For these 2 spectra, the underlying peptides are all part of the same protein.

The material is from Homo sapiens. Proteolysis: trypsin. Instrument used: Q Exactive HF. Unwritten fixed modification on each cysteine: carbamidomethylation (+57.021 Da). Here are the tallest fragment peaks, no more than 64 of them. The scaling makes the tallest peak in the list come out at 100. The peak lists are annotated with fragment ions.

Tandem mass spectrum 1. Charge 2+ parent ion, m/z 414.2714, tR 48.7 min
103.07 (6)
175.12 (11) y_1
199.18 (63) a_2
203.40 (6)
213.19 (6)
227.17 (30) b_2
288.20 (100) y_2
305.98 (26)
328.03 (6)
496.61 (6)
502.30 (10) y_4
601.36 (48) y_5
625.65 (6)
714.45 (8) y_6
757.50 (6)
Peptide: LLVVDIR
Confidence: 90%
Other contenders: LIVDVIR (prob. 10%)

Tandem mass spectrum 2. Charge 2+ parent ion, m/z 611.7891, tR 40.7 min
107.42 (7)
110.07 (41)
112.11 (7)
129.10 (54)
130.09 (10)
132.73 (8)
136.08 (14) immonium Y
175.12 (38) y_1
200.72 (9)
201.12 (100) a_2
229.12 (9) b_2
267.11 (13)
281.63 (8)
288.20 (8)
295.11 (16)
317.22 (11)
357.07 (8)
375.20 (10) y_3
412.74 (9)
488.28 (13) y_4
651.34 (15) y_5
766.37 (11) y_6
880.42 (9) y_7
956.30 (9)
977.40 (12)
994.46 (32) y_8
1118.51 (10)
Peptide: DINNDYLAER
Confidence: 99%
Other contenders: none

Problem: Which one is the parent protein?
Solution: TBC domain-containing protein kinase-like protein (TBCK, Q8TEA7).

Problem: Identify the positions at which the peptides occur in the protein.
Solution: DINNDYLAER (311-320), LLVVDIR (794-800).

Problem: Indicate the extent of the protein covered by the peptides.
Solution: They account for 17 of the protein's 893 residues (2%).